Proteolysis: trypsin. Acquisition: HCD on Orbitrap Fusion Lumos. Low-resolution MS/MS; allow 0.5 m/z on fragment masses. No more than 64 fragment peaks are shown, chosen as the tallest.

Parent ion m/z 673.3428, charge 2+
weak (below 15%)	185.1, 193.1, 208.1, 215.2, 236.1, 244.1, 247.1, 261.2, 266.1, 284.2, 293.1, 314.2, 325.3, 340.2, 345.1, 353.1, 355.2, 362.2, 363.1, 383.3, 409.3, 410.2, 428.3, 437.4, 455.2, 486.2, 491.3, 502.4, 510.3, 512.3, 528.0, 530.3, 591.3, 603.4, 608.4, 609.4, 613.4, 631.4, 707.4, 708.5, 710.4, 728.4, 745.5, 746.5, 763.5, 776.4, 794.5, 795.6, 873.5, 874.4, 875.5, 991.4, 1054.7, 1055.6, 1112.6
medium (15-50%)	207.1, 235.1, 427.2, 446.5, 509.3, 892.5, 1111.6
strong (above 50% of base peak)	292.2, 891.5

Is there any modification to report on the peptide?
No reportable modification.

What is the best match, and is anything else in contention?
SFGYPSVVFTNK
Probability: 0.99

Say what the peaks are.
{"a2": 207.1, "b2": 235.1, "y2": 261.2, "b3": 292.2, "y3": 362.2, "y3 isotope": 363.1, "a4": 427.2, "y8++": 446.5, "b4": 455.2, "y4-H2O": 491.3, "y4": 509.3, "y4 isotope": 510.3, "y9++": 528.0, "y5": 608.4, "y5 isotope": 609.4, "y6": 707.4, "y6 isotope": 708.5, "y7": 794.5, "y7 isotope": 795.6, "y8-H2O": 873.5, "y8-NH3": 874.4, "y8-NH3 isotope": 875.5, "y8": 891.5, "y8 isotope": 892.5, "y9": 1054.7, "y9 isotope": 1055.6, "y10": 1111.6, "y10 isotope": 1112.6}

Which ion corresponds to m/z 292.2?
m/z 292.2: b3, the first 3 residues (SFG), charge 1+.

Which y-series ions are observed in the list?
y2, y3, y4, y5, y6, y7, y8, y9 and y10.

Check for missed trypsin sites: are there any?
The peptide contains none.